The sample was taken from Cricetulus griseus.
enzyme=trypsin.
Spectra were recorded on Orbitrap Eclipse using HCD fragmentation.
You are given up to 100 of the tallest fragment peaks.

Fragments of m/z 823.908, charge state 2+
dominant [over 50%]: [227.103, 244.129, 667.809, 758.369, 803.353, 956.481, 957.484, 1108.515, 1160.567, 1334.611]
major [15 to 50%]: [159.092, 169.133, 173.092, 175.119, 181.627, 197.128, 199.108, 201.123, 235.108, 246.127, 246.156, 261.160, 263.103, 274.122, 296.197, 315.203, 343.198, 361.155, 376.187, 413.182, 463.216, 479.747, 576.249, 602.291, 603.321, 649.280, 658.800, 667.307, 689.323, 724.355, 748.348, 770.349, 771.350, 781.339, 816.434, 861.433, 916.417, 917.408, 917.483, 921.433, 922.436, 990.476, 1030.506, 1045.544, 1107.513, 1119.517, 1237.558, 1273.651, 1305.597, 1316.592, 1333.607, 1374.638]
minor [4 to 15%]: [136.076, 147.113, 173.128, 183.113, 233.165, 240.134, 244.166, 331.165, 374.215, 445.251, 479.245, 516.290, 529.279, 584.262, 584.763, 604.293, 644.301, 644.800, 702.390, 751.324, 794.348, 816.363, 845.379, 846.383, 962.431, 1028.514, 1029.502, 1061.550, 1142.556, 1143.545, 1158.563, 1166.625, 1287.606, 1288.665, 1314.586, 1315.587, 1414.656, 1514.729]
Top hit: LSLPEWYPNEEAAK
Confidence: 90%
Modified residues: none
Elemental formula: C76H111N17O24
Calculated mass: 1645.7988 Da
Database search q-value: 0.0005
Fragment ions:
136.076 → Y immonium
147.113 → y(1)
159.092 → W immonium
173.128 → a(2)
183.113 → b(2)-H2O
201.123 → b(2)
296.197 → b(3)-H2O
658.800 → y(11)-NH3²⁺
667.307 → y(11)²⁺
758.369 → y(7)
921.433 → y(8)
1107.513 → y(9)
1315.587 → y(11)-H2O
1316.592 → y(11)-NH3
1333.607 → y(11)
Probable second peptide in the scan: C(cam)LSEQIADAYSSFR [z=2] - y(1) 175.119, b(2) 274.122, b(3) 361.155, y(7) 845.379, y(8) 916.417, b(8) 917.408, y(9) 1029.502